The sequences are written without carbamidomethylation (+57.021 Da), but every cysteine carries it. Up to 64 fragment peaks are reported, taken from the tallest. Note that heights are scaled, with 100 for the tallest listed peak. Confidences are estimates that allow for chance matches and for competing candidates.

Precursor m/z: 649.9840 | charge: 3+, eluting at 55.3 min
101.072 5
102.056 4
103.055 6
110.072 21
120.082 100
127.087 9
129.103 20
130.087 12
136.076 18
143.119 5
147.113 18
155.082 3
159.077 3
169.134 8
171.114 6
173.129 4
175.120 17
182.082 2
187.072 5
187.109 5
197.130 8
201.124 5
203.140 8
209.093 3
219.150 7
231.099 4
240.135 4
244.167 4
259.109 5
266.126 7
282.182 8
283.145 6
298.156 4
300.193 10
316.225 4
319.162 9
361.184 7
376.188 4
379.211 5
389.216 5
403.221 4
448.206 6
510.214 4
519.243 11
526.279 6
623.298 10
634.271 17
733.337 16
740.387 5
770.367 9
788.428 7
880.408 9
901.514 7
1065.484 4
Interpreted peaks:
120.082: immonium F
110.072: immonium H
129.103: y1-18
147.113: y1
634.271: y6
733.337: y7
130.087: y1-17
519.243: y5
623.298: b5
319.162: y3
880.408: y8
770.367: b6
266.126: int. HQ
526.279: int. HQLF
171.114: int. IG
448.206: y4
101.072: immonium Q
379.211: int. HQL
143.119: int. IG-28
187.072: int. DA
102.056: immonium E
510.214: b4
1065.484: y11
159.077: int. DA-28
Leading candidate: M(+15.99)PHQLFIGGAFVDAEGDK
P(correct): 98%
Close rivals: none in contention
Elemental formula: C87H130N22O27S; Precursor error: +5.4 ppm; Bonds covered: 11 of 17; Protein: 10-formyltetrahydrofolate dehydrogenase (ALDH1L1, H9H007); Location: 432-449; Neutral mass: 1946.930 Da; Residues the ladder does not order: M1-Q4, G8-A10, G16-D17

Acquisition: The sample comes from Equus caballus. Conditions of this sample: material: synovial fluid; extract: ProteoMiner depleted. Proteins were cut into peptides with trypsin. Tandem mass spectra were obtained on Q Exactive.